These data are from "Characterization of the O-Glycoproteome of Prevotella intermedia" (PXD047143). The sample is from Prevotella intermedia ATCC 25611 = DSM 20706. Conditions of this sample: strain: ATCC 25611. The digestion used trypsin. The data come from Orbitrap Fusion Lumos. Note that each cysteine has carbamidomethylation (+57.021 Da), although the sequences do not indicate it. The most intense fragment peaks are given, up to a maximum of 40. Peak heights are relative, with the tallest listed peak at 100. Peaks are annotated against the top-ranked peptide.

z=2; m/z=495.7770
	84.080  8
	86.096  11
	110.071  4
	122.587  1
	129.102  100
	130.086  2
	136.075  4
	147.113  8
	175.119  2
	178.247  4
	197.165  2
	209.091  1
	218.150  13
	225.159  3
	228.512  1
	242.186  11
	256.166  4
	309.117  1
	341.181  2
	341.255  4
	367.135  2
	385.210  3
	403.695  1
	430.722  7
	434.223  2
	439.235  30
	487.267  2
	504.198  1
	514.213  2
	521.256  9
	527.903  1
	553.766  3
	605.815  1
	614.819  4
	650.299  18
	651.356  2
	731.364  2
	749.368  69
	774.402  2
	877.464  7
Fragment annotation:
mz,ion
129.102,y1-H2O
749.368,y7
439.235,y8^2
650.299,y6
218.150,y2
86.096,imm(L/I)
242.186,b2
521.256,y5
147.113,y1
84.080,imm(K-NH3)
877.464,y8
430.722,y8-NH3^2
341.255,b3
225.159,b2-NH3
130.086,y1-NH3
487.267,precursor-NH3^2
731.364,y7-H2O
434.223,y4
Sequence: IKVESSEAK - 99%
Mass error: +0.1 ppm | Intensity explained: 86% | Cleavage: one end was not made by the enzyme | Residues whose order the peaks leave open: S6-E7